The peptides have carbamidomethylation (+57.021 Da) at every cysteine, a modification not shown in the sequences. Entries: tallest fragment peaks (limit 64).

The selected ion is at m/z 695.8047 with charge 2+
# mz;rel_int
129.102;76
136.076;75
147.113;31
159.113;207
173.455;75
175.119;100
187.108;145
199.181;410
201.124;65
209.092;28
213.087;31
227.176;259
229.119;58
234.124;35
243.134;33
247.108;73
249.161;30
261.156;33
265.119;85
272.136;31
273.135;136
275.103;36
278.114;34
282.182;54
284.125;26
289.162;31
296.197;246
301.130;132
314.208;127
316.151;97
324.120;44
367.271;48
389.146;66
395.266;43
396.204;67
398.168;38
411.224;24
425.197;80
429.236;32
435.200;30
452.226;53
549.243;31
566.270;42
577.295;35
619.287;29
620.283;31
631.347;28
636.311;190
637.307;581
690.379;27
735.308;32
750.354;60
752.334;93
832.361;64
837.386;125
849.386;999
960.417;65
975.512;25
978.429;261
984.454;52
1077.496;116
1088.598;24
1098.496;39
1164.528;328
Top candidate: EYNFSNPSNYR (0.85)
Modified residues: none | Calculated mass: 1389.5949 Da | Precursor error: -0.1 ppm | Share of listed intensity explained: 14% | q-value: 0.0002 | Observed mass: 1389.595 Da | Order not fixed by the main ion series: E1-Y2, P7-S8, N9-Y10
Assigned peaks: 636.311 = y5; 837.386 = y7; 175.119 = y1; 265.119 = a2; 136.076 = imm. Y; 389.146 = b3-H2O; 750.354 = y6; 452.226 = y3; 984.454 = y8; 1098.496 = y9; 275.103 = b2-H2O; 435.200 = y3-NH3; 619.287 = y5-NH3
Further peaks fit a co-eluting peptide: HYIGIDLGGTNTK/2 at m/z 694.86, with 147.113 = y1; 301.130 = b2; 577.295 = y6; 690.379 = y7; 975.512 = y10; 1088.598 = y11

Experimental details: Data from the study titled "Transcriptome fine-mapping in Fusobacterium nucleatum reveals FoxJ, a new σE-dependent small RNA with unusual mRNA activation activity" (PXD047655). Sample species: Fusobacterium nucleatum subsp. nucleatum ATCC 23726. Sample details: strain: ATCC 23726; material: cells; genome: NZ_CP028109.1. enzyme=trypsin. Spectra from Orbitrap Fusion, fragmentation method HCD.